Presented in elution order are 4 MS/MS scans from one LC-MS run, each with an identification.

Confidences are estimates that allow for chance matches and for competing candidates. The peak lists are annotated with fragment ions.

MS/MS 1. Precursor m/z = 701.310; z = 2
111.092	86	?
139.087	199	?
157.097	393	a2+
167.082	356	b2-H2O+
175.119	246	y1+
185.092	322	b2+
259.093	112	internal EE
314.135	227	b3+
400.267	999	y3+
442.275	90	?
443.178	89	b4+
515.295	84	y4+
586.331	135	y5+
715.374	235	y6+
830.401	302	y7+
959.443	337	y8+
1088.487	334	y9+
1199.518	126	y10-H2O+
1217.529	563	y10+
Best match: [Acetyl]-AAEEEDEADPKR
Probability: 99%
Molecular formula: C56H88N16O26
Taxon: Homo sapiens
Order taken from the database: A1-A2, P10-K11

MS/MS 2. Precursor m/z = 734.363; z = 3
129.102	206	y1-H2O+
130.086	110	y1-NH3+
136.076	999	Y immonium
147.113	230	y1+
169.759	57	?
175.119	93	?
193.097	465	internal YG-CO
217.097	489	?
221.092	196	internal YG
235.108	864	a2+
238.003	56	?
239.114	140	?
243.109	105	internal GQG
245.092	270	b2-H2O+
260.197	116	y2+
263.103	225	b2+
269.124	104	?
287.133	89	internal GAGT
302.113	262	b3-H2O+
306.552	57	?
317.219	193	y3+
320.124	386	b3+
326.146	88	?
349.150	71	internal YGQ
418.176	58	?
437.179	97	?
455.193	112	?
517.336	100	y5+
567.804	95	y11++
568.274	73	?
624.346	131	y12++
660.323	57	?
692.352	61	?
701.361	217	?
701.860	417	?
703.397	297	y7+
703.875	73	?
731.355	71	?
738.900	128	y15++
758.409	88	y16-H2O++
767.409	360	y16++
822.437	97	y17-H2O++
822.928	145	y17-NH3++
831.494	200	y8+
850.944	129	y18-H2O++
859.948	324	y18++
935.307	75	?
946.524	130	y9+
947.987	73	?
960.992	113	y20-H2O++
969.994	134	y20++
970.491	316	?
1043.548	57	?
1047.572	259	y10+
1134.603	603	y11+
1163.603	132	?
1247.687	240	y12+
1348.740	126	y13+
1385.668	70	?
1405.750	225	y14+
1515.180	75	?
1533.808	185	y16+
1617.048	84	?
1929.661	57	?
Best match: [Acetyl]-GYGYGQGAGTLSTDKGESLGIK
Probability: 99%
Molecular formula: C95H149N25O35
Taxon: Homo sapiens
Order taken from the database: G1-Y2, G5-Q6, G16-E17, S18-L19

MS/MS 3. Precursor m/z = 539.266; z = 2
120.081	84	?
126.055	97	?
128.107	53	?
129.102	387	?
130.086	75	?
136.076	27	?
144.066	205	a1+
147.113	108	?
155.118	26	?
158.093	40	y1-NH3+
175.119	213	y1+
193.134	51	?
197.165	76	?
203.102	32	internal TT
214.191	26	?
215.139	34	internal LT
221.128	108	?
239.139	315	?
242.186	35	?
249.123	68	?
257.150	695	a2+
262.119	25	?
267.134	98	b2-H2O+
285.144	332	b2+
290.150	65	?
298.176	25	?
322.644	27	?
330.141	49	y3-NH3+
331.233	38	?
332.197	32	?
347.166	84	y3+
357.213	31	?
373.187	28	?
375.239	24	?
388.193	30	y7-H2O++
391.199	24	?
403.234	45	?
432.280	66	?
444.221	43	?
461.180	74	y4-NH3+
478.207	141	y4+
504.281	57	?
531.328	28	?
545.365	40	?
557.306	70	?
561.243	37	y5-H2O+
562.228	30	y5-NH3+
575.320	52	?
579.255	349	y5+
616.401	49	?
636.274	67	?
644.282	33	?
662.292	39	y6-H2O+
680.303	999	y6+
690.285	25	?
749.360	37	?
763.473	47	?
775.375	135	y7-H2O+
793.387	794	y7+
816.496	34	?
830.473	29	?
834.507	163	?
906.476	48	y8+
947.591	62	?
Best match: [Acetyl]-ELLTTMGDR
Probability: 99%
Molecular formula: C44H76N12O17S
Order taken from the database: G7-D8

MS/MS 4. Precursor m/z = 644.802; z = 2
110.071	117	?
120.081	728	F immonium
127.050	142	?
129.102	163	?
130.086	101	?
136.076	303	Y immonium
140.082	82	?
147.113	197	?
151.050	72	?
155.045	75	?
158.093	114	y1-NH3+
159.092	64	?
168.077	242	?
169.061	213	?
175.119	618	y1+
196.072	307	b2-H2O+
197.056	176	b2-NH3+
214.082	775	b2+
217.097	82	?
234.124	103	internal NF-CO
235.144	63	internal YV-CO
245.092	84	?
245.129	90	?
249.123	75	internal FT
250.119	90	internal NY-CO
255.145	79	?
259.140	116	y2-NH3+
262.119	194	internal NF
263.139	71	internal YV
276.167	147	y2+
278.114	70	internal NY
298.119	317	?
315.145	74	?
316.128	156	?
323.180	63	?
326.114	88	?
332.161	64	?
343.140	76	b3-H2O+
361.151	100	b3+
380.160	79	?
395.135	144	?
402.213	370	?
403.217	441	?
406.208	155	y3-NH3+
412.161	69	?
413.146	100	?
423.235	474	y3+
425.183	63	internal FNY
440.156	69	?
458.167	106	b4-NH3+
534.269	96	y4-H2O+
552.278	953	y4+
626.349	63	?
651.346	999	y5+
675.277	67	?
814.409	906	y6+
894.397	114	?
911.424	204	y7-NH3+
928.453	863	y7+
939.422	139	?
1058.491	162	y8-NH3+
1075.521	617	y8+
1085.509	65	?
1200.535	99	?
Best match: [Acetyl]-GNFNYVEFTR
Probability: 99%
Molecular formula: C59H81N15O18
Taxon: Homo sapiens
Order taken from the database: G1-N2

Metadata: The sample was obtained from Homo sapiens. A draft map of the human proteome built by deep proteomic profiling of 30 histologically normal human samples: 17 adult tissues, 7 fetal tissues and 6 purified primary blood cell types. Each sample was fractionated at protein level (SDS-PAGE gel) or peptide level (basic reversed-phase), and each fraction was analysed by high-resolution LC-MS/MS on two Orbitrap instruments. Conditions of this sample: clinical group: histologically normal; time: adult; material: prostate; extract: SDS-PAGE gel protein fractionation; method: gel fractionation, LTQ Orbitrap Elite; fraction: 20. The proteins had been digested by trypsin. Fragmentation: HCD.